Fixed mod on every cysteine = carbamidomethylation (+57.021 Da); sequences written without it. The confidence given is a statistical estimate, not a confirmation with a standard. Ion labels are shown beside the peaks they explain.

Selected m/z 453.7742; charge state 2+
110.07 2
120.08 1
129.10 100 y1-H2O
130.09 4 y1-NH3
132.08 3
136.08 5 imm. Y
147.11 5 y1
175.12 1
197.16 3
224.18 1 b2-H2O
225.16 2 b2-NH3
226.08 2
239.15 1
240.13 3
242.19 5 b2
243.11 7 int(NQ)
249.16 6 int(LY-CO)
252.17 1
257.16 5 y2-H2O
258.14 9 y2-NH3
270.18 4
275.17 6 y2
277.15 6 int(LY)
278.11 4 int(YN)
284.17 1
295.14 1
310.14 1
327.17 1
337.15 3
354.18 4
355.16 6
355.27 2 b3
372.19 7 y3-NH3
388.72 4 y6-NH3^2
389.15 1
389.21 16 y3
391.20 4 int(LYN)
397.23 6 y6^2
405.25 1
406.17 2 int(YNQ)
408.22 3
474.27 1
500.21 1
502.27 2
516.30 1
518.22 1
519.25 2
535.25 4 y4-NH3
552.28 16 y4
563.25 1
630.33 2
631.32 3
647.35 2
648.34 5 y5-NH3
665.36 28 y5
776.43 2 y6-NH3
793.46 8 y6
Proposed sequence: IKLYNQK - 99%
Modified residues: none
Molecular formula: C42H71N11O11
Calculated monoisotopic mass: 905.5335 Da
Error: +0.4 ppm
Order taken from the database: none

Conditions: Experimental condition: run type: standard. Which fragmentation method? HCD. No biological sample was used; the peptides were synthesised.